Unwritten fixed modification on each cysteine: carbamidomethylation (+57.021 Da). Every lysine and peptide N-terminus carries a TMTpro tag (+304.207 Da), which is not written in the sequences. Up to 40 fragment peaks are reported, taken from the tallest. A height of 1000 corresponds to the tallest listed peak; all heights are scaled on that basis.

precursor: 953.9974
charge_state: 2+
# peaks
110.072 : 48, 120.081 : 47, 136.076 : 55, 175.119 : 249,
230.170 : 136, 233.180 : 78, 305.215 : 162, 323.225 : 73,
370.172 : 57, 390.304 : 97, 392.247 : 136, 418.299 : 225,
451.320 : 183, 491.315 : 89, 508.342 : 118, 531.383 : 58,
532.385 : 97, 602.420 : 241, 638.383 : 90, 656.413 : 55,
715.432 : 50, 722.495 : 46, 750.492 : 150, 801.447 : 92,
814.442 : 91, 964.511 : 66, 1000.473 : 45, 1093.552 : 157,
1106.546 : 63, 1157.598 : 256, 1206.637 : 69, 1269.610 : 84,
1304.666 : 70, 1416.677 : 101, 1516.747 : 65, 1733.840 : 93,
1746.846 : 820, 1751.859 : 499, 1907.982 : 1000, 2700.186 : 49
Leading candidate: SVFYYEILNSPDR (prob. 99%)
Modifications: only the fixed ones
Elemental formula: C82[13C]7H132N18[15N]2O26
Calculated monoisotopic mass: 1905.9797 Da
Bonds covered: 8 of 12
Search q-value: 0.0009
Protein's organism: Python bivittatus
Termini: one end was not made by the enzyme
Order taken from the database: L8-D12
Fragment annotation: 120.081: imm(F); 136.076: imm(Y); 175.119: y_1; 305.215: tag ion; 370.172: y_3-NH3; 392.247: b_1; 491.315: b_2; 638.383: b_3; 801.447: b_4; 814.442: y_7; 964.511: b_5; 1093.552: b_6; 1106.546: y_9; 1206.637: b_7; 1269.610: y_10; 1416.677: y_11

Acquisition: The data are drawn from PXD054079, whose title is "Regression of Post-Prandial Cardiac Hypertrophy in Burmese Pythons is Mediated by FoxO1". Species: Python bivittatus. Conditions of this sample: material: heart ventricle tissue; mixed: pooled feeding timepoints (TMT multiplex). Proteins were cut into peptides with trypsin. The mass spectrometer used for acquisition was Q Exactive HF-X. These are deconvoluted peaks, so an ion of higher charge, the precursor included, can appear at its 1+ m/z.